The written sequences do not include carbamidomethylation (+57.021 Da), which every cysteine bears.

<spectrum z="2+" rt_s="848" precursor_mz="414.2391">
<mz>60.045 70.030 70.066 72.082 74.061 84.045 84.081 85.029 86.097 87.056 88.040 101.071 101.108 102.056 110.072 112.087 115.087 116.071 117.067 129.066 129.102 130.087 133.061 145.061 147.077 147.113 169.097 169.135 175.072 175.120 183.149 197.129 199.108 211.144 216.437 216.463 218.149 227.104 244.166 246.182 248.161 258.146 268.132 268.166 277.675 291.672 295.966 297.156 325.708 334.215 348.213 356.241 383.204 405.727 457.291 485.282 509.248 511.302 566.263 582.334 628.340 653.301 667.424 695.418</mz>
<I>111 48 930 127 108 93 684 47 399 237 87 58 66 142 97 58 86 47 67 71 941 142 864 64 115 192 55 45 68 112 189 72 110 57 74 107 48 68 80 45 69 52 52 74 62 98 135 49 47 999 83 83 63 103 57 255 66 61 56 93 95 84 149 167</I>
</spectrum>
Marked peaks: y_1 +N = 133.061 | y_5 = 628.340 | b_3 +AKR = 356.241 | b_4 +E = 485.282 | b_5 +P = 582.334 | b_5²⁺ = 291.672 | b_6 +I = 695.418 | b_6²⁺ = 348.213 | a_4 = 457.291 | a_6 = 667.424 | precursor-NH3²⁺ = 405.727 | int(REP) = 383.204 | int(KREP) = 511.302 | immonium P = 70.066 | immonium E-H2O = 84.045 | immonium K-NH3 = 84.081 | immonium L/I = 86.097 | immonium N = 87.056 | immonium K = 101.108 | immonium E = 102.056 | immonium R-NH3 = 112.087
Sequence: AKREPIN - 95%
PTMs: none
Chemical formula: C35H62N12O11
Mass error: -3.0 ppm
Bonds covered: 5 of 6
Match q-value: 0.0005
Species: Homo sapiens
Precursor neutral mass: 826.464 Da

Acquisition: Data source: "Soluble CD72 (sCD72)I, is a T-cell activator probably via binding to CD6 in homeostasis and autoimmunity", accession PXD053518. Sample source (organism): Homo sapiens. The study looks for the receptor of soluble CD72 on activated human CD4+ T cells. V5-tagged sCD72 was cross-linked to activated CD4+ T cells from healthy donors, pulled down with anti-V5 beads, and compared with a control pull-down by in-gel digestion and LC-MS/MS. The sample: material: activated CD4+ T cells; clinical group: healthy; extract: anti-V5 immunoprecipitation, in-gel tryptic digest. Digestion of the proteins employed trypsin. The peptide ions were fragmented by HCD; the mass spectrometer was Q Exactive HF.